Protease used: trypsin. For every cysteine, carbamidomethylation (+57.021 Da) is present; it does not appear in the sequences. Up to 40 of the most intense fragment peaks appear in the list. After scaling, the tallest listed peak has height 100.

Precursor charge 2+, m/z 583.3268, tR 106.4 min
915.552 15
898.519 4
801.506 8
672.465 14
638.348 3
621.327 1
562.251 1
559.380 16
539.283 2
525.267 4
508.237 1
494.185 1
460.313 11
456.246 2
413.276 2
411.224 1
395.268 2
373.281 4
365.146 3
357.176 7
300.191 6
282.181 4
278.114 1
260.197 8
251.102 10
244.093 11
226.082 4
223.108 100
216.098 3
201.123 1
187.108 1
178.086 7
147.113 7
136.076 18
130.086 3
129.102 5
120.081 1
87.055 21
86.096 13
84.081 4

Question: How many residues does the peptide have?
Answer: Residue count: 10.

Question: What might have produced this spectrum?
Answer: SYNEIVSILK (very high, 99%)

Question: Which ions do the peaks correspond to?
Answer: {"84.081": "K-NH3 immonium", "86.096": "L/I immonium", "87.055": "N immonium", "129.102": "y1-H2O", "130.086": "y1-NH3", "136.076": "Y immonium", "147.113": "y1", "187.108": "internal VS", "201.123": "internal SI", "216.098": "internal NE-CO", "223.108": "a2", "226.082": "internal NE-H2O", "244.093": "internal NE", "251.102": "b2", "260.197": "y2", "278.114": "internal YN", "282.181": "internal IVS-H2O", "300.191": "internal IVS", "357.176": "internal NEI", "365.146": "b3", "373.281": "y3", "413.276": "internal IVSI", "456.246": "internal NEIV", "460.313": "y4", "494.185": "b4", "559.380": "y5", "672.465": "y6", "801.506": "y7", "898.519": "y8-NH3", "915.552": "y8"}